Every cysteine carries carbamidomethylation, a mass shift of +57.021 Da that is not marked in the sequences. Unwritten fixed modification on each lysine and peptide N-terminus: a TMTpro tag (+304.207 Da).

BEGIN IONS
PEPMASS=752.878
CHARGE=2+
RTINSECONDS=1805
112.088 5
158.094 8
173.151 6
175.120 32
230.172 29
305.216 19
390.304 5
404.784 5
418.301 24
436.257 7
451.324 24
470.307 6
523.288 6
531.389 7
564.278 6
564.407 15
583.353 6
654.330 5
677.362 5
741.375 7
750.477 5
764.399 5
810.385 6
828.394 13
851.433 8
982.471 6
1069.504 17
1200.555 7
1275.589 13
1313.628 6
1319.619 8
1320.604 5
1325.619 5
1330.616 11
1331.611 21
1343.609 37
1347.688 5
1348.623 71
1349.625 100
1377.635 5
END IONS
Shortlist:
1) MSMSSISSGSAR [confident, 99%]
Molecular formula: C53[13C]7H106N16[15N]2O22S2 | Theoretical neutral mass: 1503.7346 Da | Explained intensity: 29%
Peaks accounted for: 175.120 y1 | 564.278 y6 | 677.362 y7 | 764.399 y8 | 851.433 y9 | 982.471 y10 | 1069.504 y11 | 436.257 b1 | 523.288 b2 | 654.330 b3 | 741.375 b4 | 828.394 b5 | 1330.616 b11 | 158.094 y1-NH3 | 810.385 b5-H2O | 112.088 Imm-R-NH3 | 305.216 intact tag

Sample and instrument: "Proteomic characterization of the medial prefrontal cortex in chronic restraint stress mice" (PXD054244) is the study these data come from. Taxon: Mus musculus. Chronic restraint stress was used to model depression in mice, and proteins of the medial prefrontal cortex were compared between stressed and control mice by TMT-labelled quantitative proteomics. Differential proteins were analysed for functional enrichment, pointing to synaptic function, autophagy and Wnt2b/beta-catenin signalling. Recorded for this sample: material: medial prefrontal cortex. Cleavage enzyme: trypsin. Data acquired on Orbitrap Fusion Lumos.